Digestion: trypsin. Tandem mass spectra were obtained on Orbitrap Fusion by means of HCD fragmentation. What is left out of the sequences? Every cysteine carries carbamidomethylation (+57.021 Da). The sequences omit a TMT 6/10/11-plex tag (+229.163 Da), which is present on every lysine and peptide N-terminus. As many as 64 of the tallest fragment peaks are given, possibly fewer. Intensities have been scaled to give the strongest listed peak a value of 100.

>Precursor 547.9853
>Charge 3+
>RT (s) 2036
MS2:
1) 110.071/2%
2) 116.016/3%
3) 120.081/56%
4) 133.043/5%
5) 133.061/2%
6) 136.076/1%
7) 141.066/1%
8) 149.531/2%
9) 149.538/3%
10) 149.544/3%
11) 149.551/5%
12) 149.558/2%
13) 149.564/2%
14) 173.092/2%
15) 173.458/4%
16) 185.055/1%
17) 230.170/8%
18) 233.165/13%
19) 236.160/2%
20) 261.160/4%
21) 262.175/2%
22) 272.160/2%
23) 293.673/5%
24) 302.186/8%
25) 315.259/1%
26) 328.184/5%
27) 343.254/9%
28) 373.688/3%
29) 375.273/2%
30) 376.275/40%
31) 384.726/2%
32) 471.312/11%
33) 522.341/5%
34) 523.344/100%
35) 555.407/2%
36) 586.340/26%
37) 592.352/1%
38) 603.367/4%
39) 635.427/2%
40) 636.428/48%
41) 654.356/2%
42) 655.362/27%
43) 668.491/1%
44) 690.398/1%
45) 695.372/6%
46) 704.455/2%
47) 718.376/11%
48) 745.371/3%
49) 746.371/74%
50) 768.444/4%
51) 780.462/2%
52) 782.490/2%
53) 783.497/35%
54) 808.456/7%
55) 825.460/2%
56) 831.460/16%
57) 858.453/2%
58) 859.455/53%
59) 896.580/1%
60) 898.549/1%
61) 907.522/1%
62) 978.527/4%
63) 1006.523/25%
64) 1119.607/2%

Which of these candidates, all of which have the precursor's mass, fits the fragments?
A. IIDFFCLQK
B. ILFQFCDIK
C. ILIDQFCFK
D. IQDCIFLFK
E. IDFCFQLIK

D (IQDCIFLFK). Looking at matched b and y ions, we get 2 for A, 2 for B, 5 for C, 13 for D and 2 for E.

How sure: high, 99%
Identified fragments:
- 120.08: F immonium
- 133.04: C(cam) immonium
- 230.17: intact tag
- 233.17: IF-CO internal
- 261.16: IF internal
- 262.18: y2(2+)
- 315.26: a1
- 343.25: b1
- 376.28: y1
- 471.31: b2
- 523.34: y2
- 586.34: b3
- 636.43: y3
- 718.38: a4
- 746.37: b4
- 783.50: y4
- 831.46: a5
- 859.46: b5
- 896.58: y5
- 978.53: a6
- 1006.52: b6
- 1119.61: b7